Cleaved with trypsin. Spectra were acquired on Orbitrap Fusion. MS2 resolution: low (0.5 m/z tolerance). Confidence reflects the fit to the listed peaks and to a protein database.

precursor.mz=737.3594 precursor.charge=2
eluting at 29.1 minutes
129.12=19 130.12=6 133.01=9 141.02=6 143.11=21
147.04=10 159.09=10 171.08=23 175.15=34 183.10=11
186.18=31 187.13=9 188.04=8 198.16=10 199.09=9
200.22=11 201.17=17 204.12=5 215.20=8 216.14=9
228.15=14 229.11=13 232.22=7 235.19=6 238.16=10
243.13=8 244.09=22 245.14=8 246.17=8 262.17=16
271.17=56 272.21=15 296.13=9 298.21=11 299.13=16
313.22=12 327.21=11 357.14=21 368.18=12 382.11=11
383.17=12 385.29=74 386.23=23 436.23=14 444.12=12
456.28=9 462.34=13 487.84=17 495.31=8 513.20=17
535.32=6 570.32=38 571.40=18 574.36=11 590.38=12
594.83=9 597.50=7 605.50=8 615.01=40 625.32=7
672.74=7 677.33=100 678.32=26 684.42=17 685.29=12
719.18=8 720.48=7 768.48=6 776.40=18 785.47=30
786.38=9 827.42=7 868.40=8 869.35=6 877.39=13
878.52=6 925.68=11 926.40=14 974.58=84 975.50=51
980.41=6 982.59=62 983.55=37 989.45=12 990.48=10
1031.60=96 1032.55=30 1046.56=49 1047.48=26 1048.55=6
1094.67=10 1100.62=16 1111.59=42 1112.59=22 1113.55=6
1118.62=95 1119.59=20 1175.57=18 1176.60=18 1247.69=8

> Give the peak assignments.
175.15 is y1, 385.29 is y3, 513.20 is y4, 570.32 is y5, 684.42 is y6, 785.47 is y7, 989.45 is y9, 1046.56 is y10, 1175.57 is y11, 129.12 is b2, 186.18 is b3, 299.13 is b4, 768.48 is y7-NH3, 271.17 is a4 or y2-NH3, 495.31 is y4-H2O or y9^2+, 386.23 is y3 13C, 571.40 is y5 13C, 786.38 is y7 13C, 990.48 is y9 13C, 1047.48 is y10 13C

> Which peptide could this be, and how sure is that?
- AGGLEGGM(+15.99)TNGQPLR [high]

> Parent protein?
Chorismate synthase (aroC, A0QWQ9), residues 294 to 308.

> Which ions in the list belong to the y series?
y1, y3, y4, y5, y6, y7, y9, y10 and y11.

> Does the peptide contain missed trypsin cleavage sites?
Missed cleavages: none.